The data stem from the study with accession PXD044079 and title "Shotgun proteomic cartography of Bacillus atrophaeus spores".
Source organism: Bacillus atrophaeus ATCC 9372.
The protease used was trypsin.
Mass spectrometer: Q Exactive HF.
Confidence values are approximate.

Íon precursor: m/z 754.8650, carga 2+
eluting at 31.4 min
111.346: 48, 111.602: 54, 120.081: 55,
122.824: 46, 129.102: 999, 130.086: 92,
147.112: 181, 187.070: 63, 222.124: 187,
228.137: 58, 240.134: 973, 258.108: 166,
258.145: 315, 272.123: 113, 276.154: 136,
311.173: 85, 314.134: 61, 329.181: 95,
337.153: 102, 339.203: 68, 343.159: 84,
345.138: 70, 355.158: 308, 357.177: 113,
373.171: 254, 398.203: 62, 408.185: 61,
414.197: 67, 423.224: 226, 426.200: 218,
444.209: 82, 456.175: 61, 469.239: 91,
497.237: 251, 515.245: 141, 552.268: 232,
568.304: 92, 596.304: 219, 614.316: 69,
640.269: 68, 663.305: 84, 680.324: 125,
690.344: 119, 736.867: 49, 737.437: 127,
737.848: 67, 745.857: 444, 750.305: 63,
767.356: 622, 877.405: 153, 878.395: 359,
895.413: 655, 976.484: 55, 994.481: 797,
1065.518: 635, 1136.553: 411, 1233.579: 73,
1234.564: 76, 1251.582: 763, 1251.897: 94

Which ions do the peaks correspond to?
147.112 y1 +K, 276.154 y2 +E, 423.224 y3 +F, 552.268 y4 +E, 680.324 y5 +Q, 767.356 y6 +S, 895.413 y7 +Q, 994.481 y8 +V, 1065.518 y9 +A, 1136.553 y10 +A, 1251.582 y11 +D, 690.344 y12++ +K, 258.145 b2 +EK, 373.171 b3 +D, 444.209 b4 +A, 515.245 b5 +A, 614.316 b6 +V, 1233.579 b11, 129.102 y1-H2O, 130.086 y1-NH3, 877.405 y7-H2O, 878.395 y7-NH3, 1234.564 y11-NH3, 240.134 b2-H2O, 355.158 b3-H2O, 426.200 b4-H2O, 497.237 b5-H2O, 596.304 b6-H2O, 745.857 p-H2O++, 187.070 DA internal, 258.108 QE internal, 345.138 SQE internal, 357.177 DAAV internal, 120.081 Imm-F

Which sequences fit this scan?
EKDAAVQSQEFEK (prob. 0.99)

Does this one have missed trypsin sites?
1 in total, after K2.

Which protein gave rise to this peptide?
ClpC (BATR1942_19040, A0ABN3ZFB9), residues 426 to 438.